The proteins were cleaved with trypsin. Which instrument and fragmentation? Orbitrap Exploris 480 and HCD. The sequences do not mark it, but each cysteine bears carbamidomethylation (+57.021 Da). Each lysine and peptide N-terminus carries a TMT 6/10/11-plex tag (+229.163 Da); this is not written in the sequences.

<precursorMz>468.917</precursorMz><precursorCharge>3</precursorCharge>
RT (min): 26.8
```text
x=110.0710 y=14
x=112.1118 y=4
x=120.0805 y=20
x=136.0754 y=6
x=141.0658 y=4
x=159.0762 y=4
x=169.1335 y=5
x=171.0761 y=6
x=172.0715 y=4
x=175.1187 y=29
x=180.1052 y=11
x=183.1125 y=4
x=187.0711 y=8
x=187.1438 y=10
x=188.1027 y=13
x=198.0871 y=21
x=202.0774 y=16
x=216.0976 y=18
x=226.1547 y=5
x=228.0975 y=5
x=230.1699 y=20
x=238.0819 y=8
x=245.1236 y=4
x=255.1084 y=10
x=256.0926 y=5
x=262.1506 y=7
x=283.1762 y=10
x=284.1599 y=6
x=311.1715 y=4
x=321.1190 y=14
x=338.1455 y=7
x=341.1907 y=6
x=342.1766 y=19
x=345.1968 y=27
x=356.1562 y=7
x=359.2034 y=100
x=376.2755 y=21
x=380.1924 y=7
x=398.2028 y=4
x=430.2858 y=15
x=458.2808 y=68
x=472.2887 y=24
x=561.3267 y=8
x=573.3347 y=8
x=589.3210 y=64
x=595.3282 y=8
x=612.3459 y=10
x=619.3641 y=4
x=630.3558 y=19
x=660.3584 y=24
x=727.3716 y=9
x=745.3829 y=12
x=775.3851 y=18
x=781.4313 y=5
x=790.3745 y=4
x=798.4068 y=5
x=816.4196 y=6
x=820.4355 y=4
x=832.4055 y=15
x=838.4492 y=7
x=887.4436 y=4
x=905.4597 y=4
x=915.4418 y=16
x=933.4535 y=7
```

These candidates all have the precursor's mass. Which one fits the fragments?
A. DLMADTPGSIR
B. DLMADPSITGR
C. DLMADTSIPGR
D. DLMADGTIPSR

Choose D, DLMADGTIPSR. b and y ions matched to peaks: 9 for A, 9 for B, 9 for C and 16 for D.

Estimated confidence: 99%
Ions assigned: 141.0658 internal GT-H2O | 159.0762 internal GT | 175.1187 y1 | 180.1052 y3++ | 187.0711 internal AD | 230.1699 whole tag | 245.1236 y2-NH3 | 262.1506 y2 | 341.1907 y3-H2O | 342.1766 y3-NH3 | 345.1968 b1 | 359.2034 y3 | 430.2858 a2 | 458.2808 b2 | 472.2887 y4 | 561.3267 a3 | 573.3347 y5 | 589.3210 b3 | 612.3459 y6-H2O | 630.3558 y6 | 660.3584 b4 | 727.3716 y7-H2O | 745.3829 y7 | 775.3851 b5 | 798.4068 y8-H2O | 816.4196 y8 | 832.4055 b6 | 905.4597 a7 | 915.4418 b7-H2O | 933.4535 b7